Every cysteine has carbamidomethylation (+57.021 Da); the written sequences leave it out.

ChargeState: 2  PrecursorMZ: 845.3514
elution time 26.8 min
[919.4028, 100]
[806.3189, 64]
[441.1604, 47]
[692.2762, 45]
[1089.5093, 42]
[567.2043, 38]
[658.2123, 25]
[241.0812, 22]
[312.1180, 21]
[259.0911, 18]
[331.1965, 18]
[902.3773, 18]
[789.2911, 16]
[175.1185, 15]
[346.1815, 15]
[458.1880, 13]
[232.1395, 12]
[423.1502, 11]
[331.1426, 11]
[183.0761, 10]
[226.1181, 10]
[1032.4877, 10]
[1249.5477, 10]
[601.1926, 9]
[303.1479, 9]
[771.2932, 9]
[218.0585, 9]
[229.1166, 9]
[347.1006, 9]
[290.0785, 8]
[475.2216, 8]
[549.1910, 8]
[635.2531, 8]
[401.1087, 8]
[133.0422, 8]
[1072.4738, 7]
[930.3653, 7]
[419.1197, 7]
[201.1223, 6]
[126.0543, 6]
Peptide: (pyro)-QAEECGILNGCENGR (prob. 99%)
Modified residues: cyclisation to pyroglutamate on the N-terminus | Precursor mass error: -0.0 ppm | Matched intensity: 83% | Observed mass: 1688.688 Da | Residues the ladder does not order: Q1-A2
Peak identities:
y1 +R	175.1185
y2 +G	232.1395
y3 +N	346.1815
y4 +E	475.2216
y5 +C	635.2531
y6 +G	692.2762
y7 +N	806.3189
y8 +L	919.4028
y9 +I	1032.4877
y10 +G	1089.5093
y11 +C	1249.5477
b2 +(pyro)-QA	183.0761
b3 +E	312.1180
b4 +E	441.1604
b5 +C	601.1926
b6 +G	658.2123
b7 +I	771.2932
y7-NH3	789.2911
y8-NH3	902.3773
y10-NH3	1072.4738
b4-H2O	423.1502
internal-CG	218.0585
internal-EE-H2O	241.0812
internal-EE	259.0911
internal-EC	290.0785
internal-CGI	331.1426
internal-ECG	347.1006
internal-EEC-H2O	401.1087
internal-EEC	419.1197
imm. C(cam)	133.0422

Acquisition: This one is from Homo sapiens. The sample: material: urine; clinical group: healthy; extract: protein fraction (ultrafiltration retentate, digested); fraction: fraction 3-5; method: LC-MS/MS, Q Exactive. How were the ions fragmented? By HCD.